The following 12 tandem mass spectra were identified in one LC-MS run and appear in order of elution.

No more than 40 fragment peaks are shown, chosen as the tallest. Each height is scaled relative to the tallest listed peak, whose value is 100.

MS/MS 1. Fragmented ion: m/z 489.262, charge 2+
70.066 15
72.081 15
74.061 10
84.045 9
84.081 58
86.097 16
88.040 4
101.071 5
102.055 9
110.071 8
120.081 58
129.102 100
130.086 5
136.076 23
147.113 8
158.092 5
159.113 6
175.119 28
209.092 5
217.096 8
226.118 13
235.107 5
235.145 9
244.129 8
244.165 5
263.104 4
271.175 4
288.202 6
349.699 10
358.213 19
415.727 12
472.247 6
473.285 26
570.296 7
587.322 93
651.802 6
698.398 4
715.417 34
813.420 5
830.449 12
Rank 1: FDKNGQLR, 99%
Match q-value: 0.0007 | Neutral mass: 976.509 Da | Residues whose order the peaks leave open: G5-Q6
Peak labels: 84.045 is Imm-Q-NH3, 84.081 is Imm-K-NH3, 86.097 is Imm-L/I, 88.040 is Imm-D, 101.071 is Imm-Q, 120.081 is Imm-F, 158.092 is y(1)-NH3, 175.119 is y(1), 235.107 is a(2), 244.129 is int DK, 263.104 is b(2), 271.175 is y(2)-NH3, 288.202 is y(2), 349.699 is y(6)-NH3²⁺, 358.213 is y(6)²⁺, 415.727 is y(7)²⁺, 473.285 is y(4), 570.296 is y(5)-NH3, 587.322 is y(5), 698.398 is y(6)-NH3, 715.417 is y(6), 813.420 is y(7)-NH3, 830.449 is y(7)

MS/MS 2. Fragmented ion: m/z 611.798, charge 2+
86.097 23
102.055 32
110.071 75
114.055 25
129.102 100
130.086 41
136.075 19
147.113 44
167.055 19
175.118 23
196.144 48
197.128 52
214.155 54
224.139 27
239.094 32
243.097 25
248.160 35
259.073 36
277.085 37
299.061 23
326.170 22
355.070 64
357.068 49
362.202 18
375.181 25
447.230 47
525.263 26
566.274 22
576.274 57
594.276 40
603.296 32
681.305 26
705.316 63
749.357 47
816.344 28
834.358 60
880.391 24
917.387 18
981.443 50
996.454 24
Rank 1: QLTMHSYNTK, 99%
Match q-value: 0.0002 | Neutral mass: 1221.581 Da | Residues whose order the peaks leave open: Q1-L2, H5-S6
Peak labels: 86.097 is Imm-L/I, 110.071 is Imm-H, 129.102 is y(1)-H2O, 130.086 is y(1)-NH3, 136.075 is Imm-Y, 147.113 is y(1), 214.155 is a(2), 224.139 is b(2)-H2O, 248.160 is y(2), 326.170 is b(3)-NH3, 362.202 is y(3), 375.181 is y(6)²⁺, 525.263 is y(4), 594.276 is b(5)-NH3, 681.305 is b(6)-NH3, 749.357 is y(6), 880.391 is y(7), 981.443 is y(8)

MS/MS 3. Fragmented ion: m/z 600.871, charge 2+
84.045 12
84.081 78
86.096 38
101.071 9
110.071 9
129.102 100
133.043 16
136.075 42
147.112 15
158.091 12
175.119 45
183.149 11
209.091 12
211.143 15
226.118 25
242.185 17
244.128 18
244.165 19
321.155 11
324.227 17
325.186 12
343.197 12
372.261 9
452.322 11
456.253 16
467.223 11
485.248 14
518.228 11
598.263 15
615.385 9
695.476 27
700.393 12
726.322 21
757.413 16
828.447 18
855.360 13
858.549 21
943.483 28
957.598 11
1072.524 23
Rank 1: DKVYPILKPK, 99%
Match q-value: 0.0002 | Neutral mass: 1199.727 Da | Residues whose order the peaks leave open: D1-K2, P5-L7
Peak labels: 84.081 is Imm-K-NH3, 86.096 is Imm-L/I, 129.102 is y(1)-H2O, 136.075 is Imm-Y, 147.112 is y(1), 226.118 is b(2)-H2O, 244.128 is b(2), 244.165 is y(2), 324.227 is int PIL, 325.186 is b(3)-H2O, 343.197 is b(3), 372.261 is y(3), 452.322 is int PILK, 695.476 is y(6), 858.549 is y(7), 957.598 is y(8)

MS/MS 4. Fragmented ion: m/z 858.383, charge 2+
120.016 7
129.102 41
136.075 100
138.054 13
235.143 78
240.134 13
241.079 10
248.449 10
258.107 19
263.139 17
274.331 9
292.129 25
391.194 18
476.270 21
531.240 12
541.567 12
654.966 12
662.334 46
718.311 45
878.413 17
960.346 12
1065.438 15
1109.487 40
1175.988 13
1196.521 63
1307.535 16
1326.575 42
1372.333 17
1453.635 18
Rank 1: VYQESGSSSEGEKSEL, 90%
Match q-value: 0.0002 | Neutral mass: 1714.751 Da | Residues whose order the peaks leave open: V1-Y2, G6-S8, S9-E10, G11-E12, K13-L16
Peak labels: 136.075 is Imm-Y, 235.143 is a(2), 258.107 is int QE, 263.139 is b(2), 292.129 is int YQ, 391.194 is b(3), 476.270 is y(4), 662.334 is y(6), 718.311 is y(14)-H2O²⁺, 878.413 is y(8), 1109.487 is y(11), 1196.521 is y(12), 1307.535 is y(13)-H2O, 1453.635 is y(14)

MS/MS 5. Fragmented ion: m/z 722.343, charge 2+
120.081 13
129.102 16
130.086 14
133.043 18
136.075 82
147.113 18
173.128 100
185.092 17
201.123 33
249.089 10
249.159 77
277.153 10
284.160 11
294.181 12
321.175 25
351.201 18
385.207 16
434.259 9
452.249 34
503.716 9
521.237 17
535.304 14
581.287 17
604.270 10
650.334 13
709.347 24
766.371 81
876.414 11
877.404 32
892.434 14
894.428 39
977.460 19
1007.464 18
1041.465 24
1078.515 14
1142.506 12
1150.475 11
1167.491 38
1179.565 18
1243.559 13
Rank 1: SITTM(ox)QGGAETGFK, 99%
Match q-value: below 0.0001 | Neutral mass: 1442.671 Da | Residues whose order the peaks leave open: S1-I2, G8-A9
Peak labels: 120.081 is Imm-F, 129.102 is y(1)-H2O, 130.086 is y(1)-NH3, 147.113 is y(1), 173.128 is a(2), 201.123 is b(2), 249.089 is int TM(ox), 277.153 is y(2)-NH3, 284.160 is b(3)-H2O, 294.181 is y(2), 351.201 is y(3), 385.207 is b(4)-H2O, 452.249 is y(4), 521.237 is y(10)²⁺, 581.287 is y(5), 709.347 is y(7), 766.371 is y(8), 876.414 is y(9)-H2O, 877.404 is y(9)-NH3, 894.428 is y(9), 977.460 is y(10)-CH4SO, 1041.465 is y(10), 1078.515 is y(11)-CH4SO, 1142.506 is y(11), 1179.565 is y(12)-CH4SO, 1243.559 is y(12)
Probable second peptide in the scan: YIC(cam)DNQDTISSK, 2+, precursor 722.32. Ions: 321.175 is y(3), 434.259 is y(4), 535.304 is y(5), 650.334 is y(6), 892.434 is y(8), 1007.464 is y(9), 1167.491 is y(10)

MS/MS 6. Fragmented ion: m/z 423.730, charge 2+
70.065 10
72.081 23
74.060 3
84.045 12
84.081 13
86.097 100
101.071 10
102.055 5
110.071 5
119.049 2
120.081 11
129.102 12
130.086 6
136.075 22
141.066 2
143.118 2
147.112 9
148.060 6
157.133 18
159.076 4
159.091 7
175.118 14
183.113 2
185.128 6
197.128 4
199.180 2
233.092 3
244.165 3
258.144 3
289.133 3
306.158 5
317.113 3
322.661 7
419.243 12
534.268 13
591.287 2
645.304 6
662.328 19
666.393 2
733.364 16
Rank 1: LAQDLMR, 99%
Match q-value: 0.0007 | Neutral mass: 845.445 Da | Residues whose order the peaks leave open: none
Peak labels: 84.045 is Imm-Q-NH3, 86.097 is Imm-L/I, 101.071 is Imm-Q, 157.133 is a(2), 175.118 is y(1), 185.128 is b(2), 289.133 is y(2)-NH3, 306.158 is y(2), 322.661 is y(5)-H2O²⁺, 419.243 is y(3), 534.268 is y(4), 645.304 is y(5)-NH3, 662.328 is y(5), 733.364 is y(6)

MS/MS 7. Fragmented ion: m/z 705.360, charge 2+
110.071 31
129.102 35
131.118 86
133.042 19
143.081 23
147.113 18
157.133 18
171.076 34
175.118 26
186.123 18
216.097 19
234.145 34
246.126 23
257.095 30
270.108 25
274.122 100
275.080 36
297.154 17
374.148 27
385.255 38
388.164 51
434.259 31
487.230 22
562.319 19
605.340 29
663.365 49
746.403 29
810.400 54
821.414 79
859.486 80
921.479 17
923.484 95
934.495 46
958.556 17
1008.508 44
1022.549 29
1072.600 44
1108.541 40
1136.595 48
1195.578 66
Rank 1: LC(cam)NVLM(ox)TQSLSK, 99%
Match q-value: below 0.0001 | Neutral mass: 1408.705 Da | Residues whose order the peaks leave open: L1-C2, S9-L10
Peak labels: 129.102 is y(1)-H2O, 133.042 is Imm-C(cam), 147.113 is y(1), 234.145 is y(2), 246.126 is a(2), 274.122 is b(2), 374.148 is int C(cam)NV, 388.164 is b(3), 434.259 is y(4), 487.230 is b(4), 562.319 is y(5), 663.365 is y(6), 746.403 is y(7)-CH4SO, 810.400 is y(7), 859.486 is y(8)-CH4SO, 923.484 is y(8), 958.556 is y(9)-CH4SO, 1022.549 is y(9), 1072.600 is y(10)-CH4SO, 1136.595 is y(10)

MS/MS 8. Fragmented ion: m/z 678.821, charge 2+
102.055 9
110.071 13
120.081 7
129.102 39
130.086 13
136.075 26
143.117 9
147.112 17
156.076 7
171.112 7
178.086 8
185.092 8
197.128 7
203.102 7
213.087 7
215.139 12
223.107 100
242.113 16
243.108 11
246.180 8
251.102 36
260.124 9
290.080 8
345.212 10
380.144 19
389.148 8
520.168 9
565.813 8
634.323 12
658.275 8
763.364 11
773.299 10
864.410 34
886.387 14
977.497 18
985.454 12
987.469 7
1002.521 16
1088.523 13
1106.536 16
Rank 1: SYEITEC(cam)EVVK, 99%
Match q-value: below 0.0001 | Neutral mass: 1355.627 Da | Residues whose order the peaks leave open: S1-Y2, C7-V9
Peak labels: 102.055 is Imm-E, 129.102 is y(1)-H2O, 130.086 is y(1)-NH3, 136.075 is Imm-Y, 147.112 is y(1), 197.128 is int IT-H2O, 215.139 is int IT, 223.107 is a(2), 246.180 is y(2), 251.102 is b(2), 290.080 is int EC(cam), 380.144 is b(3), 389.148 is int C(cam)EV, 520.168 is int TEC(cam)E, 634.323 is y(5), 763.364 is y(6), 864.410 is y(7), 977.497 is y(8), 1088.523 is y(9)-H2O, 1106.536 is y(9)

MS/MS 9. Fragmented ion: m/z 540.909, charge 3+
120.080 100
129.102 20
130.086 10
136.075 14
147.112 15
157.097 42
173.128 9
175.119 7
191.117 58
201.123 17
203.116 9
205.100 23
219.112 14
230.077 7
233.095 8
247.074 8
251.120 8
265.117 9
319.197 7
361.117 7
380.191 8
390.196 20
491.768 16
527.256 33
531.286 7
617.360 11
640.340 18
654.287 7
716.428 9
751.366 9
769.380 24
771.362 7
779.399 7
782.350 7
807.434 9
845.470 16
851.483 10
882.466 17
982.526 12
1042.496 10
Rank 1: AFMDNC(cam)LEIHNEK, 99%
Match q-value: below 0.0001 | Neutral mass: 1619.705 Da | Residues whose order the peaks leave open: A1-F2, M3-N5, N11-E12
Peak labels: 120.080 is Imm-F, 129.102 is y(1)-H2O, 130.086 is y(1)-NH3, 147.112 is y(1), 191.117 is a(2), 219.112 is b(2), 230.077 is int DN, 247.074 is int MD, 361.117 is int MDN, 380.191 is int EIH, 390.196 is y(3), 527.256 is y(4), 640.340 is y(5), 751.366 is y(6)-H2O, 769.380 is y(6), 882.466 is y(7), 1042.496 is y(8)

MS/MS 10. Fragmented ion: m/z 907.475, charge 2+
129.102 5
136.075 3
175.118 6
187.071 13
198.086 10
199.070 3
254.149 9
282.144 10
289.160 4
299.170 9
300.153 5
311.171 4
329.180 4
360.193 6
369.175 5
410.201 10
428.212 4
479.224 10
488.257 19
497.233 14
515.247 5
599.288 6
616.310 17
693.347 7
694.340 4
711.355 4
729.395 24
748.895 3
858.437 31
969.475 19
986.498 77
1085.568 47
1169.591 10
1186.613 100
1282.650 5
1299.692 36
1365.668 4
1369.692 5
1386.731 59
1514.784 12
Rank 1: DTLAIRDNSVITEPNR, 85%
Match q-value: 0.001 | Neutral mass: 1812.935 Da | Residues whose order the peaks leave open: D1-S9, E13-P14
Peak labels: 175.118 is y(1), 199.070 is b(2)-H2O, 289.160 is y(2), 515.247 is y(4), 599.288 is y(5)-NH3, 616.310 is y(5), 729.395 is y(6), 969.475 is b(9)-NH3, 986.498 is b(9), 1085.568 is b(10), 1282.650 is b(12)-NH3, 1299.692 is b(12)

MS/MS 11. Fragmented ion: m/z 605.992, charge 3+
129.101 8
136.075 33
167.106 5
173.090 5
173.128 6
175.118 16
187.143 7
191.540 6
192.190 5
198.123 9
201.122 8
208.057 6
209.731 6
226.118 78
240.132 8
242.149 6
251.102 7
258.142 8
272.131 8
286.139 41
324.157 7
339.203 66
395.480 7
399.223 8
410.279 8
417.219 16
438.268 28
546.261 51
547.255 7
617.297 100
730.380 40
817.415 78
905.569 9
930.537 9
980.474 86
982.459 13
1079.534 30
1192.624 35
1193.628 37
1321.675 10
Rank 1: GDILPQLVYSLAEQNR, 99%
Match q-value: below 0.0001 | Neutral mass: 1814.954 Da | Residues whose order the peaks leave open: G1-I3, P5-Q6, Q14-N15
Peak labels: 136.075 is Imm-Y, 173.128 is int SL-CO, 175.118 is y(1), 198.123 is int PQ-CO, 201.122 is int SL, 226.118 is int PQ, 242.149 is int QL, 251.102 is int YS, 258.142 is a(3), 272.131 is y(2)-NH3, 286.139 is b(3), 339.203 is int LPQ, 399.223 is b(4), 417.219 is y(3), 438.268 is int PQLV, 546.261 is y(4), 617.297 is y(5), 730.380 is y(6), 817.415 is y(7), 980.474 is y(8), 1079.534 is y(9), 1192.624 is y(10), 1193.628 is y(10) iso1

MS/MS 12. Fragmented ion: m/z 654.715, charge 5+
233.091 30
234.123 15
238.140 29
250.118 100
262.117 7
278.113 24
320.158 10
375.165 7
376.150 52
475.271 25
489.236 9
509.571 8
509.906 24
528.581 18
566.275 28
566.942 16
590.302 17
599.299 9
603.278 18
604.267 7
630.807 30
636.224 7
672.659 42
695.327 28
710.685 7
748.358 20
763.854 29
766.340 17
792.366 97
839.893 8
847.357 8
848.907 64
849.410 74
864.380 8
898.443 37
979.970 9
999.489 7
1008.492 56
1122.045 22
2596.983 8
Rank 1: NYPDYLNFGGIGYVIGHEITHGFDDSGRR, 99%
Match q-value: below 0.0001 | Neutral mass: 3268.539 Da | Residues whose order the peaks leave open: N1-Y2, D4-L6, N7-F8, G9-I11, I19-D24, S26-R29
Peak labels: 234.123 is int NF-CO, 238.140 is y(4)²⁺, 250.118 is a(2), 262.117 is int NF, 278.113 is b(2), 320.158 is int GYV, 375.165 is b(3), 376.150 is int YPD, 475.271 is y(4), 489.236 is int PDYL, 509.571 is y(13)³⁺, 528.581 is y(14)³⁺, 566.275 is y(15)³⁺, 590.302 is y(5), 599.299 is y(16)³⁺, 603.278 is int PDYLN, 630.807 is y(11)²⁺, 636.224 is b(5)-NH3, 672.659 is y(18)³⁺, 695.327 is y(12)²⁺, 763.854 is y(13)²⁺, 766.340 is b(6), 792.366 is y(14)²⁺, 848.907 is y(15)²⁺, 849.410 is y(15)²⁺ iso1, 898.443 is y(16)²⁺, 979.970 is y(17)²⁺, 999.489 is y(18)-H2O²⁺, 1008.492 is y(18)²⁺, 1122.045 is y(21)²⁺

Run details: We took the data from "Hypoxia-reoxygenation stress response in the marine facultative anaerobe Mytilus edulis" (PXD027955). The sample material stems from Mytilus edulis. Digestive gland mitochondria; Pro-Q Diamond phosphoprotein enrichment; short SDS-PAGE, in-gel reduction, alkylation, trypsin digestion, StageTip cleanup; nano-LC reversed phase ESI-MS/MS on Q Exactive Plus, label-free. Sample conditions: material: digestive gland mitochondria; extract: phosphoprotein enrichment; treatment: hypoxia-reoxygenation (10 min anoxia, 15 min reoxygenation). Digest: trypsin.